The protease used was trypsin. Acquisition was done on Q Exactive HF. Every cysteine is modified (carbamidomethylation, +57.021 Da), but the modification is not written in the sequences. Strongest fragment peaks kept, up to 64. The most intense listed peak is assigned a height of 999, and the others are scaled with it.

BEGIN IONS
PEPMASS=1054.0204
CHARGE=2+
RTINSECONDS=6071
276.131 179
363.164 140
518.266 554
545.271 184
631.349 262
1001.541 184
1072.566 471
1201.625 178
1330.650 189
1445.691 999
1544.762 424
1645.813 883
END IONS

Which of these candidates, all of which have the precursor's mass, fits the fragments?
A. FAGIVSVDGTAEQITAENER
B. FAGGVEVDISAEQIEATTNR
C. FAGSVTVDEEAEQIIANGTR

C, that is, FAGSVTVDEEAEQIIANGTR. Count the b and y ions that match: 1 for A, 1 for B and 11 for C.

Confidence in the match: 99%
Fragment ions: {"b3": 276.131, "b4": 363.164, "y5": 518.266, "b6-H2O": 545.271, "y6": 631.349, "y9": 1001.541, "y10": 1072.566, "y11": 1201.625, "y12": 1330.650, "y13": 1445.691, "y14": 1544.762, "y15": 1645.813}